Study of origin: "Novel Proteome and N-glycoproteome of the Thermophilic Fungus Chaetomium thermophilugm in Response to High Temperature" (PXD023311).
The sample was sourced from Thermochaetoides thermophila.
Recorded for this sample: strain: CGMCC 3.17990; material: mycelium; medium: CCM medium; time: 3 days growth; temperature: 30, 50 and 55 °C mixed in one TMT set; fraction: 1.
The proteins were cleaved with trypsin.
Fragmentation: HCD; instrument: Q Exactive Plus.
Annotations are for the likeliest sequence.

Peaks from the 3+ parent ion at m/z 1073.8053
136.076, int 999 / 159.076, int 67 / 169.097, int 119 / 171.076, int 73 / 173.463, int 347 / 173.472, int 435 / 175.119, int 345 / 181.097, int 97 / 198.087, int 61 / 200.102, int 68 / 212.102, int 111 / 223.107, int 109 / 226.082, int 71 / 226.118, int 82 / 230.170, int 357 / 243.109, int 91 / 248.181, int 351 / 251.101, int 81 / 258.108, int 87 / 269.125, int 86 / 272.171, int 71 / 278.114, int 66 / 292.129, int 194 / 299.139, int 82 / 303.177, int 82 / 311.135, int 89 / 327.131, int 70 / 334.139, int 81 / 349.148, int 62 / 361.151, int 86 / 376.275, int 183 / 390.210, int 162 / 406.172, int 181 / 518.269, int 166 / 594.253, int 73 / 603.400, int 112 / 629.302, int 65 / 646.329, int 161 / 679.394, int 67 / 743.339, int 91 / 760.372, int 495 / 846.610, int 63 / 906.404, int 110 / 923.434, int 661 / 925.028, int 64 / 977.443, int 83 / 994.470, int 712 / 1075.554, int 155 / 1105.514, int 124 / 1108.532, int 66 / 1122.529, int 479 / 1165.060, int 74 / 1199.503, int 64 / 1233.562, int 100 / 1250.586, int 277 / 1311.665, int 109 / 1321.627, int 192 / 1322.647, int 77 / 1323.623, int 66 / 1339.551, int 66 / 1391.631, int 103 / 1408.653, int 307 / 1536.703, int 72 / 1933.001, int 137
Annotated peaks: 175.119 = y1 | 303.177 = y2 | 390.210 = y3 | 518.269 = y4 | 646.329 = y5 | 760.372 = y6 | 923.434 = y7 | 994.470 = y8 | 1122.529 = y9 | 1250.586 = y10 | 1321.627 = y11 | 1408.653 = y12 | 1536.703 = y13 | 594.253 = b5 | 1199.503 = b11 | 629.302 = y5-NH3 | 743.339 = y6-NH3 | 906.404 = y7-NH3 | 977.443 = y8-NH3 | 1105.514 = y9-NH3 | 1233.562 = y10-NH3 | 1391.631 = y12-NH3 | 171.076 = b2-H2O | 334.139 = b3-H2O | 1339.551 = b13-H2O | 159.076 = int AS | 200.102 = int AQ | 223.107 = int SY-CO | 243.109 = int NQ | 251.101 = int SY | 258.108 = int GEA | 278.114 = int YN | 292.129 = int QY | 299.139 = int YY-CO | 327.131 = int YY | 349.148 = int QYG | 406.172 = int YNQ | 136.076 = imm. Y
Putative peptide: TSYNQYGQGEAASYYQSAQQAYNQQSQR (prob. 99%)
PTMs: none
Molecular formula: C136H195N41O51
Precursor mass error: +0.5 ppm
Intensity explained: 67%
Source protein: LysM domain-containing protein (CTHT_0025200, G0S5W8)
Location: 2-29